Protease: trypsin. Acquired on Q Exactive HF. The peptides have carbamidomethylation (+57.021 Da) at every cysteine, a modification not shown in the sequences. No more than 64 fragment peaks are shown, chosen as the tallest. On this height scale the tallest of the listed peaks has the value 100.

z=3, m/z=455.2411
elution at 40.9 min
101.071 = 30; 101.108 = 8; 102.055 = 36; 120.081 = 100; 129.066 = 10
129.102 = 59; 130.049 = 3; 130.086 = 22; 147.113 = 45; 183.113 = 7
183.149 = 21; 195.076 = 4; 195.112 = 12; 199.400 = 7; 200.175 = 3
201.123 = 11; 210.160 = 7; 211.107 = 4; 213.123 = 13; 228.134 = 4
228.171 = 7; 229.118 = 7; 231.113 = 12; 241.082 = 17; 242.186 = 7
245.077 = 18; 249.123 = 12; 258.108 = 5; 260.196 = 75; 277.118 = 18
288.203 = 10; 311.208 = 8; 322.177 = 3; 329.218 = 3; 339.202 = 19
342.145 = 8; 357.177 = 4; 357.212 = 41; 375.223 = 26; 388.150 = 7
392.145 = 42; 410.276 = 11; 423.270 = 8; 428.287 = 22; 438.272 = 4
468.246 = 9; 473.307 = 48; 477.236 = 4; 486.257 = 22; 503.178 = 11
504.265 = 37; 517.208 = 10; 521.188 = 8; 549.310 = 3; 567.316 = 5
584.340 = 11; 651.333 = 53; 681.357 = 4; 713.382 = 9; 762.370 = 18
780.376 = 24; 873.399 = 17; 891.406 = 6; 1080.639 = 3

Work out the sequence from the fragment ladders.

Charge 3+ and m/z 455.2411 put the neutral mass of the precursor at 1362.701 Da.

y ladder as read from the C-terminus, with water plus a proton (19.018) as the base:
y1 147.113: +128.095 = K
y2 260.196: +113.083 = L/I
y3 375.223: +115.027 = D
y4 504.265: +129.042 = E
y5 651.333: +147.068 = F
y6 780.376: +129.043 = E
Spacing between the final y ion and MH+: 583.33 = residues not identified by this step

The b ions, taken from the N-terminus, build up from a proton (1.007):
b2 228.171: +227.164 = possibly K + V (order not shown)
b3 357.212: +129.041 = E
b5 584.340: +227.128 = possibly A + R, or L/I + N, or Q + V (order not shown)
b6 713.382: +129.042 = E

That gives [227.164 Da]E[227.128 Da]EFEDLK; these steps do not settle the rest. L = Leu or Ile.

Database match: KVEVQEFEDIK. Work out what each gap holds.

227.164: KV, 227.163 by calculation
227.128: VQ, 227.127 by calculation
Calculated mass 1362.703 Da; observed 1362.701 Da.

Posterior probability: 0.99
Fragment annotation: y_1+ (147.113), y_2+ (260.196), y_3+ (375.223), y_4+ (504.265), y_5+ (651.333), y_6+ (780.376), b_2+ (228.171), b_3+ (357.212), b_5+ (584.340), b_6+ (713.382), y_1-H2O+ (129.102), y_1-NH3+ (130.086), y_2-H2O+ (242.186), y_4-H2O+ (486.257), y_6-H2O+ (762.370), y_7-NH3+ (891.406), b_2-H2O+ (210.160), b_3-H2O+ (339.202), b_4-H2O+ (438.272), b_5-NH3+ (567.316), a_1+ (101.108), a_2+ (200.175), a_3+ (329.218), internal VE-CO (201.123), internal VE-H2O (211.107), internal VQ (228.134), internal VE (229.118), internal ED (245.077), internal EF-CO (249.123), internal QE (258.108), internal EF (277.118), internal EVQ (357.177), internal FED (392.145), internal EFED (521.188), Q immonium (101.071), E immonium (102.055), F immonium (120.081)